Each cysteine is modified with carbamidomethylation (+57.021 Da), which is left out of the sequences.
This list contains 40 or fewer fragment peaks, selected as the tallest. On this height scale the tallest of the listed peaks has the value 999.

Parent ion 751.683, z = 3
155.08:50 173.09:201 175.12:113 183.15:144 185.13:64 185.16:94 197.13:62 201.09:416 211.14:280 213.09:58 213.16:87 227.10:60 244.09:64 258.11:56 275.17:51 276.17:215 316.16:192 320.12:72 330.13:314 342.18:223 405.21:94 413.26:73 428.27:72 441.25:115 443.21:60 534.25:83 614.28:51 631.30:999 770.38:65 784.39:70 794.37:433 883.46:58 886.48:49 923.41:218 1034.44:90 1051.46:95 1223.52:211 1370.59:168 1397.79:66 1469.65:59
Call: AEELPLMVFGDQEYPEETR, firm
Modified residues: none
Theoretical neutral mass: 2252.0307 Da
Precursor neutral mass: 2252.027 Da
Residues whose order the peaks leave open: A1-E2, P5-M7, G10-D11
Peak annotations: 175.12 [y1], 276.17 [y2], 405.21 [y3], 534.25 [y4], 631.30 [y5], 316.16 [y5++], 794.37 [y6], 923.41 [y7], 1051.46 [y8], 1223.52 [y10], 1370.59 [y11], 1469.65 [y12], 201.09 [b2], 330.13 [b3], 443.21 [b4], 784.39 [b7], 883.46 [b8], 614.28 [y5-NH3], 1034.44 [y8-NH3], 173.09 [a2], 183.15 [internal LP-CO], 211.14 [internal LP], 227.10 [internal PE], 244.09 [internal DQ], 258.11 [internal QE], 320.12 [internal FGD], 342.18 [internal PLM], 441.25 [internal PLMV]

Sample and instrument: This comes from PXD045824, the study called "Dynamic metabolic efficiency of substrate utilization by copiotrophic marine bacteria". The study's record names Alteromonas macleodii and Ruegeria pomeroyi DSS-3. Conditions of this sample: strain: DSS-3; material: cells; medium: glucose + acetate. The peptides come from proteins digested with trypsin. The data come from Orbitrap Fusion.